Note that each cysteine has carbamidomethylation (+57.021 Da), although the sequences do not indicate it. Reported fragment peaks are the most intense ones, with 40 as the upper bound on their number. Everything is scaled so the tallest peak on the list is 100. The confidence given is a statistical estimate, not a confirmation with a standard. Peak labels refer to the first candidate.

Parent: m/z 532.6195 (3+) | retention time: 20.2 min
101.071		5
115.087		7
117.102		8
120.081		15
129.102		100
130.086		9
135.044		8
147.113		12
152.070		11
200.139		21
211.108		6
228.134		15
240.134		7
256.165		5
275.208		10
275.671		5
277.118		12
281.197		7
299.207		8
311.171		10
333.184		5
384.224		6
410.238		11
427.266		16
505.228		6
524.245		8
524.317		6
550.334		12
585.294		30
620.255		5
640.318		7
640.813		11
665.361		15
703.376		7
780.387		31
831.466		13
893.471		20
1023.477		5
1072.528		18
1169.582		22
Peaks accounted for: no assignments
Proposed peptide: unassigned

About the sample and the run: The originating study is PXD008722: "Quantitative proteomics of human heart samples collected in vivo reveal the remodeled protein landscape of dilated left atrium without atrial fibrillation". The sample was sourced from Homo sapiens. The sample: material: right atrium biopsy; clinical group: mitral valve regurgitation; fraction: 2. Proteolysis: trypsin. Note that the data were acquired on Q Exactive with HCD fragmentation.